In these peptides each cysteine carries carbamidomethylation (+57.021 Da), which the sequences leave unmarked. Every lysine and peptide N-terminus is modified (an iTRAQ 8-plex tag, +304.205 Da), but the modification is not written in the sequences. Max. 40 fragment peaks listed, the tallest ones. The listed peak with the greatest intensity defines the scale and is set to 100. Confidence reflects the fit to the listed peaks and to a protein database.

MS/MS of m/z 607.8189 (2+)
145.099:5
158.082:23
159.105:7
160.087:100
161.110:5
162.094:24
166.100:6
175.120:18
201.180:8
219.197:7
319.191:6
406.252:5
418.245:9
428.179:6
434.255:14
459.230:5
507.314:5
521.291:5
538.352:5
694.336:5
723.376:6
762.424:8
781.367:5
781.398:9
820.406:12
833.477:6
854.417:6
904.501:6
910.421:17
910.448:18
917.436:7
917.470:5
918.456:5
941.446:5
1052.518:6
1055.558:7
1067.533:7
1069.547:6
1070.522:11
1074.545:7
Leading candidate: ESFEGSVR - confident, 99%
Error: -1.1 ppm
Intensity explained: 17%
Cleavages seen: 6 of 7
Protein match: Nucleolin (Ncl, P09405)
Protein positions: 587-594
Observed mass: 1213.623 Da
Order not shown by the fragments: F3-E4
Peak labels:
mz,ion
175.120,y1
406.252,a1
418.245,y4
434.255,b1
521.291,b2
781.398,y7
854.417,b5
941.446,b6

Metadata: organism=Mus musculus. Experimental condition: material: cultured fibroblast cells; time: 24 h treatment; medium: DMEM with 10% fetal bovine serum; mixed in run: normal NIH-3T3 and Ras-transformed NIH-3T3 cells treated with vehicle (DMSO), geldanamycin, PU-H71 or pochoxime A. The digesting enzyme was trypsin. Mass spectrometer: TripleTOF 5600.